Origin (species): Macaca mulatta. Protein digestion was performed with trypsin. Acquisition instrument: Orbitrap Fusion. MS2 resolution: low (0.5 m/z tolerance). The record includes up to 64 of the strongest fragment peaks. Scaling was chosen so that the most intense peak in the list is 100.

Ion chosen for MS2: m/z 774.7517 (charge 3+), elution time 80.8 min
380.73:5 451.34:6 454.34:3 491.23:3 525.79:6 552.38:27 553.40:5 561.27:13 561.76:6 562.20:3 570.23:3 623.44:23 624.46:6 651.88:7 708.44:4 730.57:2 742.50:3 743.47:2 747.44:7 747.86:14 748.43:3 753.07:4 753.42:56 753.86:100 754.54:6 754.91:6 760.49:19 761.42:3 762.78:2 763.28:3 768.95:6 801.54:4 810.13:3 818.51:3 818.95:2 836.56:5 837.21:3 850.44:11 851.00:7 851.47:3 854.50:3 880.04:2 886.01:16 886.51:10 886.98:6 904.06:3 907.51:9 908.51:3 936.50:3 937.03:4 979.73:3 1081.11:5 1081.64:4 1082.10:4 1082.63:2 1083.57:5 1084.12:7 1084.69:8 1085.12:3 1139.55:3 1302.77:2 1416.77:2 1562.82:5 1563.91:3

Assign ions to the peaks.
y4^2 at 380.73 | y1 at 451.34 | y5^2 at 454.34 | b7-18^2 at 525.79 | y2 at 552.38 | b8-18^2 at 561.27 | y3 at 623.44 | y3 iso1 at 624.46 | b9^2 at 651.88 | b10^2 at 708.44 | y4-18 at 742.50 | a4 at 753.42 | y4 at 760.49 | y4 iso1 at 761.42 | b12^2 at 850.44 | b13^2 at 886.01 | y5 at 907.51 | y5 iso1 at 908.51 | b8 at 1139.55 | b9 at 1302.77 | b11 at 1562.82 | b11 iso1 at 1563.91

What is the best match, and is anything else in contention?
[TMTpro]-EM[Oxidation]VTEASAYLFHATK[TMTpro] [0.99]

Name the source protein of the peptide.
VWFA domain-containing protein (LOC715292, F6Q2F7), residues 95 to 109 (not unique: other genes encoding it, 1).

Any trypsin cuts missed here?
It has none.

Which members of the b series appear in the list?
b8, b9, b10, b11, b12 and b13.